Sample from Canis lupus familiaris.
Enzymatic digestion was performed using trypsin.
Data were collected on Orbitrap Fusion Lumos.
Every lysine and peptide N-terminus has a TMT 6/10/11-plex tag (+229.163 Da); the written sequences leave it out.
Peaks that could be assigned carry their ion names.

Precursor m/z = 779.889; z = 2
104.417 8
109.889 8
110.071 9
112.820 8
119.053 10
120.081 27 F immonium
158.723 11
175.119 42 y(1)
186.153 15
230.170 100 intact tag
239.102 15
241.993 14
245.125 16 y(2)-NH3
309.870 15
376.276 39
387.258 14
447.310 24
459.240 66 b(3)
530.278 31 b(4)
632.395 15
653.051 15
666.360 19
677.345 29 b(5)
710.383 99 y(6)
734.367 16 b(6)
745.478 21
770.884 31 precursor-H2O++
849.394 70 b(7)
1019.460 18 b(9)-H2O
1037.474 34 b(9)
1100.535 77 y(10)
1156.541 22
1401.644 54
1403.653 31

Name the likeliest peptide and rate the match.
GGDAFGDTSFLSR
Conf.: 99%
Alternative assignments: none

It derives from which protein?
CDC42 effector protein 5 (CDC42EP5, A0A8C0RAU8), residues 39 to 51.

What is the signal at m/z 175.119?
Peak m/z 175.119 -> y(1): the last residue (R), charge 1+.